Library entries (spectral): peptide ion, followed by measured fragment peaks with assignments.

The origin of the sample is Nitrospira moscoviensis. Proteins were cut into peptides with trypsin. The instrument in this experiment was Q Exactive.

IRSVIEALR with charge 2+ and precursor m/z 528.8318
<peaks>
- 74.061 | 29
- 84.045 | 42 (immonium E-H2O)
- 84.082 | 144
- 85.029 | 102
- 86.097 | 1000 (immonium L/I)
- 101.072 | 39
- 102.056 | 47 (immonium E)
- 110.072 | 63
- 112.087 | 95 (immonium R-NH3)
- 113.071 | 61
- 115.087 | 101
- 116.071 | 66
- 120.081 | 42
- 127.039 | 29
- 129.103 | 183
- 130.087 | 31
- 136.076 | 185
- 141.066 | 31
- 145.050 | 77
- 147.113 | 37
- 156.114 | 69
- 157.108 | 27 (y1-H2O)
- 157.134 | 104 (AL-CO internal)
- 158.093 | 200 (y1-NH3)
- 171.150 | 112
- 175.119 | 698 (y1)
- 183.150 | 27
- 185.105 | 40
- 185.129 | 71 (AL internal)
- 186.088 | 84
- 199.145 | 34
- 223.108 | 51
- 240.135 | 31
- 244.166 | 32
- 253.166 | 329 (b2-NH3)
- 270.193 | 101 (b2)
- 271.175 | 85 (y2-NH3)
- 288.204 | 29 (y2)
- 299.172 | 32
- 340.199 | 45 (b3-NH3)
- 342.215 | 26 (y3-NH3)
- 359.241 | 202 (y3)
- 453.775 | 31
- 456.295 | 31 (b4)
- 463.776 | 38 (y8-NH3^2)
- 472.291 | 44 (y8^2)
- 488.285 | 50 (y4)
- 519.826 | 50 (parent-H2O^2)
- 520.323 | 74 (parent-NH3^2)
- 569.378 | 49 (b5)
- 601.370 | 91 (y5)
- 670.429 | 46 (a6)
- 698.421 | 212 (b6)
- 700.436 | 80 (y6)
- 706.357 | 35
- 741.466 | 47 (a7)
- 769.459 | 207 (b7)
- 787.469 | 313 (y7)
- 854.547 | 118 (a8)
- 882.542 | 79 (b8)
- 884.534 | 28
- 900.566 | 33
- 906.544 | 65
- 926.544 | 90 (y8-NH3)
</peaks>
Certainty: high

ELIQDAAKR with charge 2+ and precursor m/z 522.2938
<peaks>
- 73.047 | 62
- 75.256 | 73
- 84.045 | 100 (immonium E-H2O)
- 84.081 | 128 (immonium K-NH3)
- 86.097 | 1000 (immonium L/I)
- 91.058 | 116
- 96.945 | 63
- 99.772 | 56
- 101.071 | 135 (immonium Q)
- 102.055 | 63 (a1)
- 105.066 | 101
- 110.071 | 125
- 112.087 | 97 (immonium R-NH3)
- 117.587 | 61
- 120.081 | 64
- 127.086 | 101
- 129.102 | 185
- 130.086 | 64
- 136.075 | 82
- 138.553 | 52
- 147.113 | 104
- 158.091 | 122 (y1-NH3)
- 167.055 | 255
- 168.054 | 55
- 169.052 | 60
- 175.118 | 622 (y1)
- 185.164 | 78
- 197.127 | 56
- 203.661 | 63
- 208.114 | 61
- 209.046 | 55
- 215.138 | 363 (a2)
- 216.097 | 60
- 223.063 | 77
- 225.122 | 55 (b2-H2O)
- 226.118 | 79
- 229.127 | 51
- 243.133 | 231 (b2)
- 246.155 | 368
- 287.153 | 61
- 299.060 | 207
- 300.166 | 86
- 301.057 | 263
- 338.204 | 57 (b3-H2O)
- 347.975 | 95
- 349.238 | 50
- 374.253 | 58 (y3)
- 418.991 | 211
- 431.084 | 51
- 445.287 | 134 (y4)
- 470.361 | 81
- 489.721 | 82
- 504.280 | 58
- 504.768 | 93
- 513.285 | 61 (parent-H2O^2)
- 515.759 | 52
- 560.310 | 160 (y5)
- 601.335 | 76
- 657.330 | 103
- 671.345 | 91 (y6-NH3)
- 688.367 | 271 (y6)
- 720.336 | 51
- 801.448 | 123 (y7)
- 989.176 | 52
</peaks>
Certainty: high

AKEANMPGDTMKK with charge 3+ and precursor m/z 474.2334
<peaks>
- 104.053 | 603 (immonium M)
- 104.060 | 33
- 129.102 | 1000 (y1-H2O)
- 130.086 | 102 (y1-NH3)
- 147.112 | 170 (y1)
- 155.081 | 54
- 155.117 | 26
- 157.097 | 33
- 173.092 | 24
- 175.118 | 121
- 183.075 | 47
- 186.087 | 82
- 200.137 | 87 (b2)
- 201.124 | 26
- 218.148 | 46
- 235.122 | 26
- 246.155 | 570
- 257.196 | 40 (y2-H2O)
- 258.143 | 34
- 260.142 | 43
- 268.129 | 35
- 270.107 | 167 (PGD internal)
- 271.174 | 37
- 274.101 | 75 (GDT internal)
- 275.206 | 104 (y2)
- 276.640 | 77
- 285.154 | 181
- 288.203 | 91
- 297.119 | 126 (EAN-H2O internal)
- 311.171 | 46 (b3-H2O)
- 315.128 | 118 (EAN internal)
- 319.197 | 30
- 329.181 | 37 (b3)
- 353.144 | 55
- 368.192 | 33
- 370.171 | 28
- 371.152 | 81 (PGDT internal)
- 379.694 | 31 (y7-H2O^2)
- 388.700 | 248 (y7^2)
- 400.214 | 32 (b4)
- 406.247 | 37 (y3)
- 408.185 | 34
- 426.195 | 166
- 438.232 | 38
- 446.166 | 27 (EANM internal)
- 454.194 | 36
- 469.238 | 45
- 484.184 | 39
- 485.198 | 27
- 497.234 | 109 (b5-NH3)
- 502.192 | 60 (PGDTM internal)
- 507.291 | 107 (y4)
- 514.259 | 153 (b5)
- 540.277 | 34
- 557.237 | 27
- 569.302 | 36
- 622.318 | 55 (y5)
- 630.292 | 90 (PGDTMK internal)
- 645.296 | 60 (b6)
- 648.298 | 49
- 679.339 | 234 (y6)
- 758.386 | 43 (y7-H2O)
- 776.393 | 458 (y7)
- 836.269 | 32
</peaks>
Certainty: high

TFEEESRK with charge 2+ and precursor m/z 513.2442
<peaks>
- 72.073 | 97
- 72.081 | 47
- 74.060 | 83 (a1)
- 84.044 | 98 (immonium E-H2O)
- 84.081 | 313 (immonium K-NH3)
- 86.096 | 308
- 87.079 | 46
- 92.016 | 78
- 101.071 | 99
- 102.055 | 109 (immonium E)
- 104.053 | 369
- 110.071 | 52
- 112.086 | 99 (immonium R-NH3)
- 115.021 | 37
- 120.080 | 178 (immonium F)
- 129.101 | 786 (y1-H2O)
- 130.085 | 75 (y1-NH3)
- 142.031 | 163
- 147.111 | 122 (y1)
- 160.041 | 224
- 175.118 | 145
- 177.101 | 58
- 181.107 | 37
- 187.070 | 76
- 197.127 | 164
- 202.052 | 61
- 209.102 | 111
- 212.138 | 40
- 213.086 | 68
- 215.137 | 246
- 221.127 | 1000 (a2)
- 225.122 | 39
- 233.039 | 76
- 243.133 | 42
- 249.121 | 215 (b2)
- 255.009 | 39
- 258.008 | 66
- 261.089 | 62
- 262.149 | 38
- 272.169 | 345
- 275.205 | 40
- 277.116 | 45
- 288.117 | 44
- 288.996 | 301
- 293.060 | 117
- 316.112 | 40
- 349.017 | 83
- 356.162 | 46
- 380.184 | 76 (y6-H2O^2)
- 390.242 | 96 (y3)
- 414.206 | 43
- 417.157 | 40
- 462.720 | 80 (y7^2)
- 485.280 | 103
- 504.236 | 52 (parent-H2O^2)
- 519.286 | 77 (y4)
- 548.194 | 41
- 637.287 | 44
- 648.325 | 174 (y5)
- 649.266 | 105
- 715.370 | 89
- 716.384 | 51
- 759.349 | 69
- 777.368 | 364 (y6)
</peaks>
Certainty: high